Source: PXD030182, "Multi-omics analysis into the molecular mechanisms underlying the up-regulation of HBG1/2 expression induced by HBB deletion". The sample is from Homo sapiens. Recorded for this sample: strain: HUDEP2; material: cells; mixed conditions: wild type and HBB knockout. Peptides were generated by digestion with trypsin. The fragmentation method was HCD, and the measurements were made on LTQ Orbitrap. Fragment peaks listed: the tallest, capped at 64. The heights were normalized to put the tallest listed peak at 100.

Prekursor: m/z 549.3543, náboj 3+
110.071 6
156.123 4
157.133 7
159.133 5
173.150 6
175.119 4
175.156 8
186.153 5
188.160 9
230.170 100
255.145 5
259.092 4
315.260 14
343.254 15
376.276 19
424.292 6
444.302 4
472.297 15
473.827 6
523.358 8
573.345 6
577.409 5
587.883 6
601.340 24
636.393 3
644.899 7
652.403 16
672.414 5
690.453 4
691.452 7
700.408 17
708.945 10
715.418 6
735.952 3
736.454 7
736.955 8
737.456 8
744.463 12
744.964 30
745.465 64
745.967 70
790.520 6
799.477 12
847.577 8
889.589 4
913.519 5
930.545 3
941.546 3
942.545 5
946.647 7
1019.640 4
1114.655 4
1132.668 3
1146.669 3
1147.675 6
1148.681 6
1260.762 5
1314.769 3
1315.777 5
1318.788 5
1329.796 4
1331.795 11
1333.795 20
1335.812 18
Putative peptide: (tmt)-LEEVVNK(tmt)K(tmt) 99%
Mods: a TMT 6/10/11-plex tag on the N-terminus, a TMT 6/10/11-plex tag on K7 and a TMT 6/10/11-plex tag on K8
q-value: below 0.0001
Protein's organism: Homo sapiens
Order not shown by the fragments: none
Assignments:
m/z 376.276: y1
m/z 847.577: y3
m/z 424.292: y3^2
m/z 946.647: y4
m/z 473.827: y4^2
m/z 523.358: y5^2
m/z 587.883: y6^2
m/z 652.403: y7^2
m/z 343.254: b1
m/z 472.297: b2
m/z 601.340: b3
m/z 700.408: b4
m/z 799.477: b5
m/z 913.519: b6
m/z 315.260: a1
m/z 444.302: a2
m/z 573.345: a3
m/z 672.414: a4
m/z 230.170: whole tag